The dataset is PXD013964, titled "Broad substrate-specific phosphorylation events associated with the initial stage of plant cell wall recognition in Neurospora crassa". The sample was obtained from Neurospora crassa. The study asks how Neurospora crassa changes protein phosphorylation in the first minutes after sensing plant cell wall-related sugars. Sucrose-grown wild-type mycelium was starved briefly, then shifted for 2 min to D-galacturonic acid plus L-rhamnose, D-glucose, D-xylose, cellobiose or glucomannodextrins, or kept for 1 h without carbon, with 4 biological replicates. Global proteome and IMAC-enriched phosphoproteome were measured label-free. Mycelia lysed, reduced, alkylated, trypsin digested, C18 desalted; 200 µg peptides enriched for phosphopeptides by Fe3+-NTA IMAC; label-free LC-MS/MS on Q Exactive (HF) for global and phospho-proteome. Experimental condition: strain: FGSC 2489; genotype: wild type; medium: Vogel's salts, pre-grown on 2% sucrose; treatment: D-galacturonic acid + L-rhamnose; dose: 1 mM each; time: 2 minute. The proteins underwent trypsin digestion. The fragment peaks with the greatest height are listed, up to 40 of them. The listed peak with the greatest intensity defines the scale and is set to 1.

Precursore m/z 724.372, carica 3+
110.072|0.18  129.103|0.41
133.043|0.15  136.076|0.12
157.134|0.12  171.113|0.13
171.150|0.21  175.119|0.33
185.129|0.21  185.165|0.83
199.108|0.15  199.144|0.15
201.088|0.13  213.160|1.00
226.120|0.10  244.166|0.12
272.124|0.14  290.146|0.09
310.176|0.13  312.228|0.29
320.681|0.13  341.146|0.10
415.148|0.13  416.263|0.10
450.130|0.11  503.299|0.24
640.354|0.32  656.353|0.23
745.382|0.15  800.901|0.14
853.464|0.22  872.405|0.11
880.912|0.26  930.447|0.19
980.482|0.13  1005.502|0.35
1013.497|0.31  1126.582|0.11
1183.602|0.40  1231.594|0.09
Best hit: LVVVC(cam)SSDKGLC(cam)GGVHSGLAR (0.99)
Chemical formula: C90H155N29O29S2
Monoisotopic mass: 2170.0987 Da
Bonds covered: 13 of 20
From protein: ATP synthase subunit gamma (NCU09119, Q7S2M9)
Protein positions: 96-116
Precursor neutral mass: 2170.094 Da
Stretches of unproven order: L1-V2, S6-D8, G13-V15, G18-A20
Annotation: Imm-H = 110.072, Imm-C(cam) = 133.043, internal LA-CO = 157.134, internal GL = 171.113, internal VV-CO = 171.150, y1 = 175.119, internal LA = 185.129, a2 = 185.165, internal VV = 199.144, b2 = 213.160, b3 = 312.228, y6++ = 320.681, y4 = 416.263, internal C(cam)SSD = 450.130, y5 = 503.299, y6 = 640.354, y13++ = 656.353, y16++ = 800.901, y9 = 853.464, y17-NH3++ = 872.405, y17++ = 880.912, y18++ = 930.447, y10 = 1013.497, y11 = 1126.582, y12 = 1183.602